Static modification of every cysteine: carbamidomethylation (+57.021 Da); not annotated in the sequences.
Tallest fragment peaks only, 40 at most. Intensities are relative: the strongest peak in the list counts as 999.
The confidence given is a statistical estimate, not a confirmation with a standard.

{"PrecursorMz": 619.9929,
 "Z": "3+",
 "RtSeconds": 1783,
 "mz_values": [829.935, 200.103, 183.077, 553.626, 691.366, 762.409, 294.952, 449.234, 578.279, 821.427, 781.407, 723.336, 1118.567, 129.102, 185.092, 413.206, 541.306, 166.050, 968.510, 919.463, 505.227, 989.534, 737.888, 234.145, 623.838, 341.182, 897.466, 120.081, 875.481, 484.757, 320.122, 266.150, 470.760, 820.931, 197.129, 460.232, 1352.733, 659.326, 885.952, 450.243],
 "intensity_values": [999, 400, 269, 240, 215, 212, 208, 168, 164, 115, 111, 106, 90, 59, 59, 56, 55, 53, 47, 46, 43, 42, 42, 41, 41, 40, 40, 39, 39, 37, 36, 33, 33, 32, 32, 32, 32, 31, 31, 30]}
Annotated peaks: 234.145 y2, 449.234 y4, 578.279 y5, 691.366 y6, 762.409 y7, 875.481 y8, 989.534 y9, 1118.567 y10, 623.838 y11++, 737.888 y13++, 781.407 y14++, 829.935 y15++, 553.626 y15+++, 200.103 b2, 129.102 y1-H2O, 820.931 y15-H2O++, 821.427 y15-NH3++, 183.077 b2-NH3, 185.092 int PS, 413.206 int PSVE
Putative peptide: AQPSVEKENLAIESQSK [99%]
PTMs: none
Bonds covered: 12 of 16
Neutral mass: 1856.957 Da

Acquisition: The origin of the sample is Homo sapiens. These are HCD spectra.